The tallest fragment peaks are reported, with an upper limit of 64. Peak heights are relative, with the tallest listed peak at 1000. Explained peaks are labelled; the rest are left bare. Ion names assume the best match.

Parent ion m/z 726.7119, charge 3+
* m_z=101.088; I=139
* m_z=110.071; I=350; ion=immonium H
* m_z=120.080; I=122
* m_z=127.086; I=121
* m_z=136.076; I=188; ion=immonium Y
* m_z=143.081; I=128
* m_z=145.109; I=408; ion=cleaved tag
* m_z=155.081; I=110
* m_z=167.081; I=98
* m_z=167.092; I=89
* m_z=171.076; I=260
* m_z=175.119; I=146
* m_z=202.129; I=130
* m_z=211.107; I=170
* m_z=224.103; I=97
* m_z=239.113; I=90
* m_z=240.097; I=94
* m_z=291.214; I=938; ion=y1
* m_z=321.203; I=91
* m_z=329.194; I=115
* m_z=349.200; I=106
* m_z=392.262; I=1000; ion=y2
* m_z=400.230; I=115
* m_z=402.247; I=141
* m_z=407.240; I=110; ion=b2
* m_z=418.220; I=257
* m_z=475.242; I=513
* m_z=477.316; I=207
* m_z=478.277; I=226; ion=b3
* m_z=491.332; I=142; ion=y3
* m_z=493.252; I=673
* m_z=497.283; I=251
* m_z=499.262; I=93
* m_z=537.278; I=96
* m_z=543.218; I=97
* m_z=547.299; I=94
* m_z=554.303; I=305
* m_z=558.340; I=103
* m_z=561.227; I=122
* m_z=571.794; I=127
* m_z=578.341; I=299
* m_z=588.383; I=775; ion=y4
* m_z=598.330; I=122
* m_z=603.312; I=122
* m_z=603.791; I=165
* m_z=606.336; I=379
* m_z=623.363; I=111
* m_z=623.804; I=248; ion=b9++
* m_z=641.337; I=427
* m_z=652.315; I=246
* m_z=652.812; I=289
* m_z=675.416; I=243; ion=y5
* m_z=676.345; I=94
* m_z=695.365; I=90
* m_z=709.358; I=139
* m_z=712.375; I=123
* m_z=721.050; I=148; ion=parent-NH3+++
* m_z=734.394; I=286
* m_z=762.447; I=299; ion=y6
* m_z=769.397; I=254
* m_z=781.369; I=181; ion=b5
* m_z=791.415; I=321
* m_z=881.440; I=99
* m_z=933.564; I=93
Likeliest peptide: [iTRAQ4plex]-VYAC[Propionamide]EVTHQGLSSPVTK[iTRAQ4plex]
Confidence in the match: tentative
Could also be: -
Precursor neutral mass: 2177.114 Da

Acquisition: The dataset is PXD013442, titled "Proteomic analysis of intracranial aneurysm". The sample derives from Homo sapiens. Experimental condition: material: brain vessel tissue; groups in itraq mix: control and three intracranial aneurysm subgroups (pooled). Digestion of the proteins employed trypsin. The mass spectrometer used was LTQ Orbitrap, with HCD as the fragmentation method.